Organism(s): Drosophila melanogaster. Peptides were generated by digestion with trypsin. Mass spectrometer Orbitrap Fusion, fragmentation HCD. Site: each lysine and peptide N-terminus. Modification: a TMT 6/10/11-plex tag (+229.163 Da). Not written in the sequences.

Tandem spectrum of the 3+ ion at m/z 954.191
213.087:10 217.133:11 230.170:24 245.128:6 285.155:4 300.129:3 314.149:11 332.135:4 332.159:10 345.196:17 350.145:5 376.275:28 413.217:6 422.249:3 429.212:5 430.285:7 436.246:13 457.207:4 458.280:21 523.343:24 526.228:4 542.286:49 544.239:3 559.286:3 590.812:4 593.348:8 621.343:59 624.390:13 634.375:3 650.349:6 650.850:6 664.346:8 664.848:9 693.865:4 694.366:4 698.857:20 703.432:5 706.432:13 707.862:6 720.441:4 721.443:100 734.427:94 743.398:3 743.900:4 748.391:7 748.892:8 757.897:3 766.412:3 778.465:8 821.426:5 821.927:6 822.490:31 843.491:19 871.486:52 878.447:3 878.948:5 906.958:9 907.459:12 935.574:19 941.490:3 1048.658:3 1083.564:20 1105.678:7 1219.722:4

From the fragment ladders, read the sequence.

Charge 3+ and m/z 954.191 put the neutral mass of the precursor at 2859.551 Da.

y series | from C-terminus | start H2O + H+ (19.018):
y1 376.275: +357.257 = K(+229.16)
y2 523.343: +147.068 = F
y3 624.390: +101.047 = T
y4 721.443: +97.053 = P
y5 822.490: +101.047 = T
y6 935.574: +113.084 = L/I
y7 1048.658: +113.084 = L/I
y8 1105.678: +57.020 = G
y9 1219.722: +114.044 = N
How far from the last y ion to MH+? 1640.84 = a stretch of undetermined residues

Take a proton (1.007) as the start and read the b series from the N-terminus:
b1 345.196: +344.189 = D with the terminal +229.16
b2 458.280: +113.084 = L/I
b3 621.343: +163.063 = Y
b4 734.427: +113.084 = L/I
b5 871.486: +137.059 = H
b7 1083.564: +212.078 = a mass that would fit D + P

Given the precursor mass, the b ion at 1083.564 and the y ion at 1219.722 break bonds that are 558.28 apart: a stretch of undetermined residues

Partial sequence: DLYLH[gap 212.078][gap 558.28]NGLLTPTFK. L stands for leucine or isoleucine, which have the same mass.

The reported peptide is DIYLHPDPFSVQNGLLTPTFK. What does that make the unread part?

212.078 = PD (calculated 212.080)
558.28 = PFSVQ (calculated 558.280)
The peptide's calculated mass is 2859.558 Da.

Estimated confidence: confident, 99%
Peak assignments: 213.087 = int(PD), 217.133 = int(PF-CO), 230.170 = whole tag, 245.128 = int(PF), 285.155 = int(NGL), 300.129 = int(QNG), 314.149 = int(PFS-H2O), 332.159 = int(PFS), 345.196 = b1, 350.145 = int(HPD), 376.275 = y1, 413.217 = int(QNGL), 430.285 = a2, 436.246 = b5++, 457.207 = int(PDPF), 458.280 = b2, 523.343 = y2, 542.286 = b7++, 544.239 = int(PDPFS), 559.286 = int(PFSVQ), 590.812 = b8++, 593.348 = a3, 621.343 = b3, 624.390 = y3, 664.346 = b9++, 664.848 = b9++ isotope, 698.857 = b10-H2O++, 703.432 = y4-H2O, 706.432 = a4, 707.862 = b10++, 721.443 = y4, 734.427 = b4, 748.391 = b11-H2O++, 748.892 = b11-H2O++ isotope, 821.426 = b12++, 821.927 = b12++ isotope, 822.490 = y5, 843.491 = a5, 871.486 = b5, 878.447 = b13++, 878.948 = b13++ isotope, 906.958 = b14++, 907.459 = b14++ isotope, 935.574 = y6, 1048.658 = y7, 1083.564 = b7, 1105.678 = y8, 1219.722 = y9